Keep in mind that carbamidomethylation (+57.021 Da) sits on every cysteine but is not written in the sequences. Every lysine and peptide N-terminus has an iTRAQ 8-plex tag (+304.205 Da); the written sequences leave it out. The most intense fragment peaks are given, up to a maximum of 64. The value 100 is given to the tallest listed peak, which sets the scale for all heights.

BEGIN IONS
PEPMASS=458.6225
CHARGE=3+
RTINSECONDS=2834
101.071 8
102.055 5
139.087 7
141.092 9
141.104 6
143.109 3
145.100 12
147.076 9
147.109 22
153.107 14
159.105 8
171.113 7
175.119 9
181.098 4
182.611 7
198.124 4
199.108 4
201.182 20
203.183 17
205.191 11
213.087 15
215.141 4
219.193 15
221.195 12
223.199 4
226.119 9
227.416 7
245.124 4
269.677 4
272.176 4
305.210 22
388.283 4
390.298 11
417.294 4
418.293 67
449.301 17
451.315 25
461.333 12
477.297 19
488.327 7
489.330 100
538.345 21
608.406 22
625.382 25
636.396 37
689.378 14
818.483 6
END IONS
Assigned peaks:
m/z 269.677: y2²⁺
m/z 305.210: tag ion
m/z 390.298: a1
m/z 418.293: b1
m/z 451.315: y1
m/z 461.333: a2
m/z 489.330: b2
m/z 538.345: y2
m/z 608.406: a3
m/z 625.382: y3
m/z 636.396: b3
First choice: LAFLSSK
Match confidence: 95%
Chemical formula: C50[13C]14H108N14[15N]2O16
Calculated monoisotopic mass: 1372.8540 Da
Precursor mass error: -6.0 ppm
Matched intensity: 51%
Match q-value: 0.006
Order not fixed by the main ion series: none

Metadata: Biological source: Capra hircus. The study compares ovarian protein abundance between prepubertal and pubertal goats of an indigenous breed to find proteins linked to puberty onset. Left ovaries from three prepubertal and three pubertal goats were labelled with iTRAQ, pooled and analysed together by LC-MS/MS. Enzyme: trypsin. MS/MS acquired on Q Exactive HF.